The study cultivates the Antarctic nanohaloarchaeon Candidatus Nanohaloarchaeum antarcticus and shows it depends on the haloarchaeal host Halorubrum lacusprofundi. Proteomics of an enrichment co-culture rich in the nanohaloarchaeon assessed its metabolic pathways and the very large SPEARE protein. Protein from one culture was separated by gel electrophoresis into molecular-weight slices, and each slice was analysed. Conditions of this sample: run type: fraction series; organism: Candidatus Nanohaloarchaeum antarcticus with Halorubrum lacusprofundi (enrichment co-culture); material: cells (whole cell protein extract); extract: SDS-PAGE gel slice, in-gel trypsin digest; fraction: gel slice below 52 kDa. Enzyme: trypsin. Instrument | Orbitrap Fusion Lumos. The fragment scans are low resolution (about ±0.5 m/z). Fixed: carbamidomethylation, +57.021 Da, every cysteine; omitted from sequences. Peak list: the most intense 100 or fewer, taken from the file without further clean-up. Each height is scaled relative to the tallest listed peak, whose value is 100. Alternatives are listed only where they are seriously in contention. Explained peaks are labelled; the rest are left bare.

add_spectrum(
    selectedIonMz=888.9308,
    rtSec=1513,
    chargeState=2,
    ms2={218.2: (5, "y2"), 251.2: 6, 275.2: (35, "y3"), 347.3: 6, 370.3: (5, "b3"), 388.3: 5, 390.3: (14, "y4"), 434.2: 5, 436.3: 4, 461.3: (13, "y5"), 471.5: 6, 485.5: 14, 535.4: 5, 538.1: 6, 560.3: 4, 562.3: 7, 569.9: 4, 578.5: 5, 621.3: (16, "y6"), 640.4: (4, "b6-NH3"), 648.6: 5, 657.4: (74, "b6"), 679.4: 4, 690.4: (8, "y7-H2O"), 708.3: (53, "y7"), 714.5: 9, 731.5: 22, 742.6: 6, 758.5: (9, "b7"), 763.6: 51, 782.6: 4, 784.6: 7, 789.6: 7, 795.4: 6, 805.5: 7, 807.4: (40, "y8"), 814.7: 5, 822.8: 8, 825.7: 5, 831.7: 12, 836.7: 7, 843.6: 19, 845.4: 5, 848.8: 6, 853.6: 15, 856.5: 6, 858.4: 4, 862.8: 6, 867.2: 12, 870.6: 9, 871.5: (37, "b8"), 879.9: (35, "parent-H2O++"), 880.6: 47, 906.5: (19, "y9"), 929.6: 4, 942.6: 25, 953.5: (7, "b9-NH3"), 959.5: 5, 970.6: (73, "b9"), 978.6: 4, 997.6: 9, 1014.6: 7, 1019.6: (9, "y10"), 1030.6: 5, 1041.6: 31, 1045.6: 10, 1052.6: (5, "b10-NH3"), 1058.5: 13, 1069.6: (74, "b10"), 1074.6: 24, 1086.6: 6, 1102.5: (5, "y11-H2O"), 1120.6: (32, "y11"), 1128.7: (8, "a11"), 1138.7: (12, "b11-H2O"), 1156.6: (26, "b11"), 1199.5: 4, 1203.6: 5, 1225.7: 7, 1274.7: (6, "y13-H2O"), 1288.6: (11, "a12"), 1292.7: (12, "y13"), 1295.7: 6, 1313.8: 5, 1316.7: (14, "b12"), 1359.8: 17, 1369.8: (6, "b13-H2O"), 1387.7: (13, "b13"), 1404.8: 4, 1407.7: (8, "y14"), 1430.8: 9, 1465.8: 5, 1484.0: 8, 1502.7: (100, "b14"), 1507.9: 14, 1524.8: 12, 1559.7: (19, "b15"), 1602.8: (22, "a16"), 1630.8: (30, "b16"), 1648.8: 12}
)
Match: VNRDGDTLVVSCADGAK
Match confidence: 0.99
Mods: only the fixed ones
Molecular formula: C71H121N23O28S
Calculated mass: 1775.8472 Da
Error: -0.1 ppm
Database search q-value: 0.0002
Observed mass: 1775.847 Da
Order not fixed by the main ion series: V1-R3, G5-D6